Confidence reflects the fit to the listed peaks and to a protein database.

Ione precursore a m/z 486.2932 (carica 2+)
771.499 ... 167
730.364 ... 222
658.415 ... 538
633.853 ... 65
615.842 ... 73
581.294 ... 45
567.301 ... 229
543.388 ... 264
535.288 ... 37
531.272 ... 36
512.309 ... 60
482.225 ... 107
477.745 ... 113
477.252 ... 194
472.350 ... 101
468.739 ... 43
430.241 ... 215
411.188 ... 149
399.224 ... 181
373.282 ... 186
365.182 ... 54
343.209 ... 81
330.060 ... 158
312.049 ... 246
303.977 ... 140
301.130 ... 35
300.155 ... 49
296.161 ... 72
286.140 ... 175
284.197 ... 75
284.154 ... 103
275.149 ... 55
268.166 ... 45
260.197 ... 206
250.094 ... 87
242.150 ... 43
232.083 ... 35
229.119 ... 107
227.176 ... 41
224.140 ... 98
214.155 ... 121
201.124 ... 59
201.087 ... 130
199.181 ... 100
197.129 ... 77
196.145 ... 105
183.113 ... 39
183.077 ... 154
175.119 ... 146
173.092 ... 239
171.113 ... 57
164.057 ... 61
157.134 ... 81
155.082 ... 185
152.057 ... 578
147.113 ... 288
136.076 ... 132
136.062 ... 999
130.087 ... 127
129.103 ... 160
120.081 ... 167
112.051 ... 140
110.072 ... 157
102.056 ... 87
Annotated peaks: a1 = 102.056, y1-H2O = 129.103, y1-NH3 = 130.087, y1 = 147.113, a2 = 173.092, b2-H2O = 183.077, b2 = 201.087, y2 = 260.197, internal-AVL = 284.197, internal-DAV = 286.140, b3-H2O = 296.161, internal-ALD = 300.155, y3 = 373.282, internal-LDAV = 399.224, b4-H2O = 411.188, y4 = 472.350, b5-H2O = 482.225, y5 = 543.388, b6-H2O = 581.294, y6 = 658.415, y7 = 771.499
Candidate sequences:
* EALDAVLIK [0.99]
Precursor mass error: +2.0 ppm; Matched intensity: 38%; Cleavages seen: 7 of 8

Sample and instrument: The sample analysed here came from Mus musculus. Recorded for this sample: material: brain hemisphere dissociated cells; genotype: wild type (R6/2 littermate); treatment: UV cross-linked (254 nm); extract: oligo(dT) pull-down of RNA-bound peptides; method: Q Exactive HF, C18 nanoLC, DDA. enzyme=trypsin. How were the ions fragmented? By HCD.